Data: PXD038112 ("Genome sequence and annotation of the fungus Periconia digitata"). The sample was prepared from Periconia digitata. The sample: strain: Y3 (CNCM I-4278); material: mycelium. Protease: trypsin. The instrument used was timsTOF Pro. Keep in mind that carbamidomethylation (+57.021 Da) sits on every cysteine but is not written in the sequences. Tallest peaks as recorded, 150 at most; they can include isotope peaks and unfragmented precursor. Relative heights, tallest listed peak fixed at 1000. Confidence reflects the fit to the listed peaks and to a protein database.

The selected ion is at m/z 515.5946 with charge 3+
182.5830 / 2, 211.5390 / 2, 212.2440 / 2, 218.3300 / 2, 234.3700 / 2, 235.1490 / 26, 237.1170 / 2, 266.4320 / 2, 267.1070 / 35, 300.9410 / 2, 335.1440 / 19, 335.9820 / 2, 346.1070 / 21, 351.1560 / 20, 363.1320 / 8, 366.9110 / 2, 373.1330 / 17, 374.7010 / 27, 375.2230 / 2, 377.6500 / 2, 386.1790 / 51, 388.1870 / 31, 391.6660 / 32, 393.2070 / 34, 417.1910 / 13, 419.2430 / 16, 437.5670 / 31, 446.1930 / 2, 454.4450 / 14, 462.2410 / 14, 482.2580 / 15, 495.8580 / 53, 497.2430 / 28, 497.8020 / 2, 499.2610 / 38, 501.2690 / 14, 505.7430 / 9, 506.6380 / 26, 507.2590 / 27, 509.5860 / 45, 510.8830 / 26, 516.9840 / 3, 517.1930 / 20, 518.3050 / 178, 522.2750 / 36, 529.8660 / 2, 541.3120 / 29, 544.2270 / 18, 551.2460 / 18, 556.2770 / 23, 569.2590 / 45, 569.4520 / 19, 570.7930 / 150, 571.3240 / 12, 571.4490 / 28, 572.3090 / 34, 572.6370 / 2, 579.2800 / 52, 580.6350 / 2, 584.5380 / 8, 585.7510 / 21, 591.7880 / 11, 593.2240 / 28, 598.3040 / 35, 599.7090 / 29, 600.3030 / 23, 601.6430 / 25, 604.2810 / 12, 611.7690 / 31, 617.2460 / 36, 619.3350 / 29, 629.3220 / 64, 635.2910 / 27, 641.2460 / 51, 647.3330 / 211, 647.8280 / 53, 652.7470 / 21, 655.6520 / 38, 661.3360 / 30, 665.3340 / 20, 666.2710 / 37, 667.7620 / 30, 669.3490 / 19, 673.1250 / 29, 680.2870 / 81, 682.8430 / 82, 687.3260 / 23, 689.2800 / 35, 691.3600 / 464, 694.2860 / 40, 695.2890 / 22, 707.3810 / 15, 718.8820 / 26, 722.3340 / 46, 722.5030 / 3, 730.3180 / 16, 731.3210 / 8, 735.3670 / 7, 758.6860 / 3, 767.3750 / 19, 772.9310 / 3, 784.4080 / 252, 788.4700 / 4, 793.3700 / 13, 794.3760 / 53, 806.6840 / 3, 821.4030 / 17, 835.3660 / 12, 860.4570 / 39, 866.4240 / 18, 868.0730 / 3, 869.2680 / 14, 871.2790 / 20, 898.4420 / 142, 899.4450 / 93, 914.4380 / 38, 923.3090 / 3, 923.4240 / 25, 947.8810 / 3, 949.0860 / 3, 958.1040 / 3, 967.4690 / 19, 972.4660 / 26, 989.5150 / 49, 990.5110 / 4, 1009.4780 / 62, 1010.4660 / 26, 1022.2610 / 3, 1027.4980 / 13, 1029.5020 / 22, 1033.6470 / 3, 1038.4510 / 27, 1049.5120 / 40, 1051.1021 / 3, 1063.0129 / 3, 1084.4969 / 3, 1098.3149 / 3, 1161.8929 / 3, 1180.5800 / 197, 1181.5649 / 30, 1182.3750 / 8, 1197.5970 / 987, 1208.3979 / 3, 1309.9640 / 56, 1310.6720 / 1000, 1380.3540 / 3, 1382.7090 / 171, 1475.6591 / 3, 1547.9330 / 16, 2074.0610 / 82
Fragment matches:
y6 784.4080
y9^2 570.7930
y10 1197.5970
y11 1310.6720
y11^3 437.5670
y12^2 691.3600
b5 518.3050
b6 647.3330
b8 898.4420
b9 1027.4980
y6-NH3 767.3750
y8-NH3^2 505.7430
y10-NH3 1180.5800
y12-NH3^2 682.8430
b6-H2O 629.3220
b9-H2O 1009.4780
b9-NH3 1010.4660
parent-H2O^3 509.5860
int HE 267.1070
b8 isotope 899.4450
Rank 1: YAIGLENHEPVFR
Certainty: 99%
PTMs: none
Mass error: -10.6 ppm
Bonds covered: 9 of 12
Source protein: MRH domain-containing protein (PDIGIT_LOCUS4121, A0A9W4XJT2)
Position in protein: 119-131
Neutral mass: 1543.762 Da
Peptide ends: one end was not made by the enzyme
Order not shown by the fragments: P10-R13